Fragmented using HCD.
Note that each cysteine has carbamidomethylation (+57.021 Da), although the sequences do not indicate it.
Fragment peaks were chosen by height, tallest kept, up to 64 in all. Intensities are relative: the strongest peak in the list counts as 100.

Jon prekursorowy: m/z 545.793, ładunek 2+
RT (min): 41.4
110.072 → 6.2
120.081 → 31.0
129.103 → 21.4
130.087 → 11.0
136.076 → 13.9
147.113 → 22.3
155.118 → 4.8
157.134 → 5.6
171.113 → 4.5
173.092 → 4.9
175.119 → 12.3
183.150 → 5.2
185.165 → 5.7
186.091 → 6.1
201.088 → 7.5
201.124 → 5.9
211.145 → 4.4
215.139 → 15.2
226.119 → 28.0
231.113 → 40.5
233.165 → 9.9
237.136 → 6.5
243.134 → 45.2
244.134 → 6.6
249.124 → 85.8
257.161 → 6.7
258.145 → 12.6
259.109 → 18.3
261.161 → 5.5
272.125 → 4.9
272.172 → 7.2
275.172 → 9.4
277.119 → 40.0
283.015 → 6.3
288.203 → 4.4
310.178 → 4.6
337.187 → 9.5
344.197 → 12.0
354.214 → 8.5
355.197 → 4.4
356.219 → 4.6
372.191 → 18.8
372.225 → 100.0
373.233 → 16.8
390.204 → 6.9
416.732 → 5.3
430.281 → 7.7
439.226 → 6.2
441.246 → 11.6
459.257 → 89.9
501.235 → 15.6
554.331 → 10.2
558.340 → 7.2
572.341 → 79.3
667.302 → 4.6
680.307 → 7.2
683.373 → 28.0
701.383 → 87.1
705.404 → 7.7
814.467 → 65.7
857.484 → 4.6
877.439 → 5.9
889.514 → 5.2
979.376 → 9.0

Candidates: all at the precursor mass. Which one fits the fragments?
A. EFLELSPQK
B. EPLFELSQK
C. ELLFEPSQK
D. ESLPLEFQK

EFLELSPQK, choice A.

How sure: 99%
Peak assignments: imm. F 120.081 | y(1)-H2O+ 129.103 | y(1)-NH3+ 130.087 | y(1)+ 147.113 | int(LS) 201.124 | int(LE-CO) 215.139 | int(PQ) 226.119 | int(FL-CO) 233.165 | int(LE) 243.134 | a(2)+ 249.124 | y(2)-H2O+ 257.161 | y(2)-NH3+ 258.145 | b(2)-H2O+ 259.109 | int(FL) 261.161 | y(2)+ 275.172 | b(2)+ 277.119 | y(3)-H2O+ 354.214 | y(3)-NH3+ 355.197 | int(LEL) 356.219 | b(3)-H2O+ 372.191 | y(3)+ 372.225 | b(3)+ 390.204 | y(4)-H2O+ 441.246 | y(4)+ 459.257 | b(4)-H2O+ 501.235 | y(5)-H2O+ 554.331 | y(5)+ 572.341 | y(6)-H2O+ 683.373 | y(6)+ 701.383 | y(7)+ 814.467